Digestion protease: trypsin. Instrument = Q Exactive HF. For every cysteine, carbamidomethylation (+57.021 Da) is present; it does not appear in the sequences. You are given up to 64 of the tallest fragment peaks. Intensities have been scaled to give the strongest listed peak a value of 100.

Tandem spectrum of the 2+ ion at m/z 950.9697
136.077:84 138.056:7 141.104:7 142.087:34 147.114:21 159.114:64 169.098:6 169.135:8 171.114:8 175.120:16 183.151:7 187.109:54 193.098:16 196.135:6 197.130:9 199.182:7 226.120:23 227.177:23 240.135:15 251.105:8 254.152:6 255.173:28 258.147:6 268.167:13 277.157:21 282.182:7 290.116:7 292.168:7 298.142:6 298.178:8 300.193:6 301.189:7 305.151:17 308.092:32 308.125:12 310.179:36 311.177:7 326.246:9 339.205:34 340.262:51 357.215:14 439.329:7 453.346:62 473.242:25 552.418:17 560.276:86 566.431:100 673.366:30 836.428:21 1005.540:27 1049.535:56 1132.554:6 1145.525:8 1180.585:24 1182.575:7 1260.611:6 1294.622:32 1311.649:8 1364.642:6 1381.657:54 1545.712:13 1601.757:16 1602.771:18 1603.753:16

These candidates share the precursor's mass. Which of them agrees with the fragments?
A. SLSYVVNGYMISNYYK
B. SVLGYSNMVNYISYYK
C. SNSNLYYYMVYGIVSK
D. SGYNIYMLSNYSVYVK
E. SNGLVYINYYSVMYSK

B, sequence SVLGYSNMVNYISYYK.

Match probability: 99%
Fragment matches: 560.276 y(4) | 136.077 Y immonium | 159.114 a(2) | 1049.535 y(8) | 187.109 b(2) | 1381.657 y(11) | 310.179 y(2) | 339.205 b(4)-H2O | 1294.622 y(10) | 673.366 y(5) | 473.242 y(3) | 1180.585 y(9) | 836.428 y(6) | 277.157 int YI | 147.114 y(1) | 1602.771 y(13) iso1 | 1601.757 y(13) | 357.215 b(4) | 308.125 int GYS | 251.105 int YS | 171.114 int LG | 290.116 int GYS-H2O | 282.182 b(3)-H2O | 292.168 y(2)-H2O | 169.098 b(2)-H2O | 300.193 b(3) | 1364.642 y(11)-NH3